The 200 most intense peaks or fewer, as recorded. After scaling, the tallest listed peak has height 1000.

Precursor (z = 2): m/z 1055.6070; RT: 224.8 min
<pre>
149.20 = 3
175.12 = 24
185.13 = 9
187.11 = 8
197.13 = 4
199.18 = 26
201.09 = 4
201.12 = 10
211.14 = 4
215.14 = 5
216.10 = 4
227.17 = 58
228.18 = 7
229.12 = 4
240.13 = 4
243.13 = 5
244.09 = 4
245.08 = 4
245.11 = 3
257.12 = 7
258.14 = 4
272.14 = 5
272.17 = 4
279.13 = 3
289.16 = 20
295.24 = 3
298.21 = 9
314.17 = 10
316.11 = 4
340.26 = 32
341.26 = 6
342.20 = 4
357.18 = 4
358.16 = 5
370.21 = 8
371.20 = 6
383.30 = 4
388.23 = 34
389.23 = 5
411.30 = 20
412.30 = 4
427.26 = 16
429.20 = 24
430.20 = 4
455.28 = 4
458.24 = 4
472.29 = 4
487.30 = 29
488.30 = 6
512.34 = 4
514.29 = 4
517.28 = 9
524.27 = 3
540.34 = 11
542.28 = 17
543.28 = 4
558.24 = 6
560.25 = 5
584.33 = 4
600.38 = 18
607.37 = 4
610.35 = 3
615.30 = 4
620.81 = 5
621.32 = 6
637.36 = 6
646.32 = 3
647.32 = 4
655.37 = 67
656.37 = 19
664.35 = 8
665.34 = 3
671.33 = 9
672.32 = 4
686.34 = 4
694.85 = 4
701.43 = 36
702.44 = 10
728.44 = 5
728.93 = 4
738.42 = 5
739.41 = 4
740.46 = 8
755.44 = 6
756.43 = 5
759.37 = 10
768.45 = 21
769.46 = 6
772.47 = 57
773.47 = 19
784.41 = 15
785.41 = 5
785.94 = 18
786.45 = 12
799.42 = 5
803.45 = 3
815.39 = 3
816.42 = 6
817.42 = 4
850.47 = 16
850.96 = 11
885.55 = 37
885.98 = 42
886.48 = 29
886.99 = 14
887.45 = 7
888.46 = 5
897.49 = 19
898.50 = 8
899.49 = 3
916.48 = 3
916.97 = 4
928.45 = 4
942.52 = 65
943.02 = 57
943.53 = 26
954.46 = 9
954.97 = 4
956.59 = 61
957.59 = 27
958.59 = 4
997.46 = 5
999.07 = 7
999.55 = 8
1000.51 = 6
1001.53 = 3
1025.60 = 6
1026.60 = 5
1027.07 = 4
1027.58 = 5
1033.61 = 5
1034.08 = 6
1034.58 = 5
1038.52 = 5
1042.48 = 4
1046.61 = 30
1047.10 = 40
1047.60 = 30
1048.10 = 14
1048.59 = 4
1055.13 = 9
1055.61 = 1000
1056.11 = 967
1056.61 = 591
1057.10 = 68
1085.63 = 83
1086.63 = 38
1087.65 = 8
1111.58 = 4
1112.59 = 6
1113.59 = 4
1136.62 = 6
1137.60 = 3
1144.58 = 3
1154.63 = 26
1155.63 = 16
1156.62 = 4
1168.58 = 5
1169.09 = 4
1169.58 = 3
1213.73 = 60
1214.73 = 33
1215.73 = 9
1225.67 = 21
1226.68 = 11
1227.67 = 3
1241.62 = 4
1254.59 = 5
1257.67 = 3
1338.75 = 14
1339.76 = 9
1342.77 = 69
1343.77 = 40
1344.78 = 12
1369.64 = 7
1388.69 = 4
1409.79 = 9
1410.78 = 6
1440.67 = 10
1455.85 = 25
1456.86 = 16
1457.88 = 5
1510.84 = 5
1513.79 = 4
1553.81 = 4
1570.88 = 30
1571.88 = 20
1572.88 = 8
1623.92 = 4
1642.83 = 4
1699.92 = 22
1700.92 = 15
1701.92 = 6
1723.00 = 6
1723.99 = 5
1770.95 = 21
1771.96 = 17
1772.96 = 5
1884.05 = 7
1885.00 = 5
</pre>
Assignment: LIIAEDIEKEALATLVVNR
Probability: 0.99
Modified residues: none
Matched intensity: 89%
Bond coverage: 18 of 18
Residues whose order the peaks leave open: none
Annotation: 175.12 = y1 | 185.13 = internal-IA | 197.13 = internal-TL-18 | 199.18 = a2 | 201.09 = internal-AE | 201.12 = internal-DI-28 | 215.14 = internal-TL | 227.17 = b2 | 228.18 = b2 isotope | 229.12 = internal-DI | 240.13 = internal-EK-18 | 243.13 = internal-IE | 245.08 = internal-ED | 258.14 = internal-EK | 272.14 = y2-17 | 289.16 = y2 | 298.21 = internal-IIA | 314.17 = internal-IAE | 316.11 = internal-AED | 340.26 = b3 | 341.26 = b3 isotope | 358.16 = internal-EDI | 371.20 = y3-17 | 383.30 = a4 | 388.23 = y3 | 389.23 = y3 isotope | 411.30 = b4 | 412.30 = b4 isotope | 427.26 = internal-IIAE | 429.20 = internal-IAED | 430.20 = internal-IAED isotope | 487.30 = y4 | 488.30 = y4 isotope | 512.34 = a5 | 540.34 = b5 | 600.38 = y5 | 607.37 = y11^2+ | 637.36 = b6-18 | 655.37 = b6 | 656.37 = b6 isotope | 701.43 = y6 | 702.44 = y6 isotope | 755.44 = y7-17 | 768.45 = b7 | 769.46 = b7 isotope | 772.47 = y7 | 773.47 = y7 isotope | 785.94 = y14^2+ | 786.45 = y14^2+ isotope | 803.45 = b15-18^2+ | 850.47 = y15^2+ | 850.96 = y15^2+ isotope | 885.55 = y8 | 885.98 = y16^2+ | 886.48 = y16^2+ isotope | 886.99 = y16^2+ 2nd isotope | 897.49 = b8 | 898.50 = b8 isotope | 942.52 = y17^2+ | 943.02 = y17^2+ isotope | 943.53 = y17^2+ 2nd isotope | 956.59 = y9 | 957.59 = y9 isotope | 958.59 = y9 2nd isotope | 999.07 = y18^2+ | 1046.61 = precursor-18^2+ | 1047.10 = precursor-18^2+ isotope | 1047.60 = precursor-18^2+ 2nd isotope | 1048.10 = precursor-18^2+ 3rd isotope | 1055.61 = precursor^2+ | 1056.11 = precursor^2+ isotope | 1056.61 = precursor^2+ 2nd isotope | 1085.63 = y10 | 1086.63 = y10 isotope | 1136.62 = b10-18 | 1137.60 = b10-17 | 1154.63 = b10 | 1155.63 = b10 isotope | 1156.62 = b10 2nd isotope | 1213.73 = y11 | 1214.73 = y11 isotope | 1215.73 = y11 2nd isotope | 1225.67 = b11 | 1226.68 = b11 isotope | 1227.67 = b11 2nd isotope | 1338.75 = b12 | 1339.76 = b12 isotope | 1342.77 = y12 | 1343.77 = y12 isotope | 1344.78 = y12 2nd isotope | 1409.79 = b13 | 1410.78 = b13 isotope | 1455.85 = y13 | 1456.86 = y13 isotope | 1510.84 = b14 | 1570.88 = y14 | 1571.88 = y14 isotope | 1572.88 = y14 2nd isotope | 1623.92 = b15 | 1699.92 = y15 | 1700.92 = y15 isotope | 1701.92 = y15 2nd isotope | 1723.00 = b16 | 1723.99 = b16 isotope | 1770.95 = y16 | 1771.96 = y16 isotope | 1772.96 = y16 2nd isotope | 1884.05 = y17

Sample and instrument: The study examines how naturally resistant marine Synechococcus cyanobacteria resist infection by specialist and generalist cyanophages, and whether resistance acts outside the cell (blocking entry) or inside it (arrest during infection). Proteomics was run on cyanobacterial cultures infected with cyanophages, plus an uninfected culture. Recorded for this sample: organism: Synechococcus; treatment: cyanophage infection. The peptides result from digestion with trypsin. MS instrument: Q Exactive | fragmentation: HCD.